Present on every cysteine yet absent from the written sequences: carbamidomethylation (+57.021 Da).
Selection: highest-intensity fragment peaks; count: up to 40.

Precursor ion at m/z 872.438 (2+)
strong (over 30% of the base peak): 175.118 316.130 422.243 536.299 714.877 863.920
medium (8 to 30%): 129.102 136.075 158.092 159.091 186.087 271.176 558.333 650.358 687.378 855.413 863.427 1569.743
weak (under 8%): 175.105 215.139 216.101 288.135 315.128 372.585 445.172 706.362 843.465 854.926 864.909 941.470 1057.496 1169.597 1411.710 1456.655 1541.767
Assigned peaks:
536.299 → y9²⁺
422.243 → y7²⁺
175.118 → y1
863.920 → prec-NH3²⁺
714.877 → y12²⁺
316.130 → b2
650.358 → y11²⁺
1569.743 → b13
271.176 → y2-NH3
558.333 → y5
159.091 → immonium W
863.427 → prec-H2O²⁺
158.092 → y1-NH3
687.378 → y6
1456.655 → b12
445.172 → b3
1169.597 → y10-NH3
1411.710 → y12-NH3
843.465 → y7
1541.767 → a13
941.470 → y8-NH3
1057.496 → b8
706.362 → y12-NH3²⁺
288.135 → a2
Putative peptide: WEELDLDRENGVIR
Estimated confidence: very high, 99%
Close rivals: none found
Chemical formula: C75H118N22O26; Monoisotopic mass: 1742.8588 Da; Explained intensity: 85%; Cleavages seen: 8 of 13; Source protein: Dihydroxy-acid dehydratase (ilvD, B8H367); Taxon: Caulobacter vibrioides; Neutral mass: 1742.861 Da

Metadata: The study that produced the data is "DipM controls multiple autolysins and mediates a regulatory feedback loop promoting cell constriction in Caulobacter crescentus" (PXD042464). Sample species: Caulobacter vibrioides. Recorded for this sample: strain: NA1000 derivative; material: cells; extract: anti-FLAG co-immunoprecipitation after formaldehyde crosslinking. The sample was digested using trypsin. The spectra come from Q Exactive Plus, and fragmentation was by HCD.